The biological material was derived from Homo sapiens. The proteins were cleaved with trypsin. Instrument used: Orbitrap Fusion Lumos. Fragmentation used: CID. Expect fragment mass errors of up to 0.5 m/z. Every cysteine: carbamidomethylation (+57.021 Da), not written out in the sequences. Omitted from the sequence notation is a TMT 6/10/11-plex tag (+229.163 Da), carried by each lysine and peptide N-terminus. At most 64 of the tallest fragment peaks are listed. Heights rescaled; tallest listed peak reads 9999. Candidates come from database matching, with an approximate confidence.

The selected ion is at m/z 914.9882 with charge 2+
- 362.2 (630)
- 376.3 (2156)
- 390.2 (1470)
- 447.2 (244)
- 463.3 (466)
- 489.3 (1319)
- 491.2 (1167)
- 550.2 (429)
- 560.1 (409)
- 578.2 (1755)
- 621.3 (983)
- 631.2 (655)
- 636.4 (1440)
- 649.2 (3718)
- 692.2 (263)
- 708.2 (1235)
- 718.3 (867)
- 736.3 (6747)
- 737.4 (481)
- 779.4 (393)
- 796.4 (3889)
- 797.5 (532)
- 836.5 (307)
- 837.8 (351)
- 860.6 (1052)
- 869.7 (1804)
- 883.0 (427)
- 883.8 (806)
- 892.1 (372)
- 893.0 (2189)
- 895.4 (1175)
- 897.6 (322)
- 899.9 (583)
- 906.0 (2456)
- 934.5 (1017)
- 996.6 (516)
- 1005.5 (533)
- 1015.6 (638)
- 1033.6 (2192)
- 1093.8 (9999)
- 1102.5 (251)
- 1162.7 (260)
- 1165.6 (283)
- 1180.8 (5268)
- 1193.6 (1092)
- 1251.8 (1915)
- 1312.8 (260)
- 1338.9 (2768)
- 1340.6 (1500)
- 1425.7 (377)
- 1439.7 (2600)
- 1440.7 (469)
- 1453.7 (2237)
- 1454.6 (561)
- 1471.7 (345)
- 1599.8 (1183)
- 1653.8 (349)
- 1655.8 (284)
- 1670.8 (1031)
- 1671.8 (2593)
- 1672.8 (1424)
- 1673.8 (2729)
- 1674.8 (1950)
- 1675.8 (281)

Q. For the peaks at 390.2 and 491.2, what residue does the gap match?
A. The peaks are 101.0 apart, matching threonine (T) with residue mass 101.0.

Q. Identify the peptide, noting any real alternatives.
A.
#1 CTSASPTVCFLK | firm, 99%

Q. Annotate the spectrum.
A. a1+ 362.2; y1+ 376.3; b1+ 390.2; a2+ 463.3; y2+ 489.3; b2+ 491.2; a3+ 550.2; b3-H2O+ 560.1; b3+ 578.2; a4+ 621.3; b4-H2O+ 631.2; y3+ 636.4; b4+ 649.2; b5-H2O+ 718.3; b5+ 736.3; b5+ 13C 737.4; y4-NH3+ 779.4; y4+ 796.4; y4+ 13C 797.5; y5+ 895.4; p-H2O++ 906.0; b7+ 934.5; y6+ 996.6; a8+ 1005.5; b8-H2O+ 1015.6; b8+ 1033.6; y7+ 1093.8; y8-H2O+ 1162.7; a9+ 1165.6; y8+ 1180.8; b9+ 1193.6; y9+ 1251.8; y10+ 1338.9; b10+ 1340.6; a11+ 1425.7; y11+ 1439.7; y11+ 13C 1440.7; b11+ 1453.7; b11+ 13C 1454.6

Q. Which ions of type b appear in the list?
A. b1, b2, b3, b4, b5, b7, b8, b9, b10 and b11.

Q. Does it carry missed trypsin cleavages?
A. There are none.

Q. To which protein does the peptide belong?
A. Vitamin D-binding protein (GC, P02774), residues 190 to 201.

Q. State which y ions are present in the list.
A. y1, y2, y3, y4, y5, y6, y7, y8, y9, y10 and y11.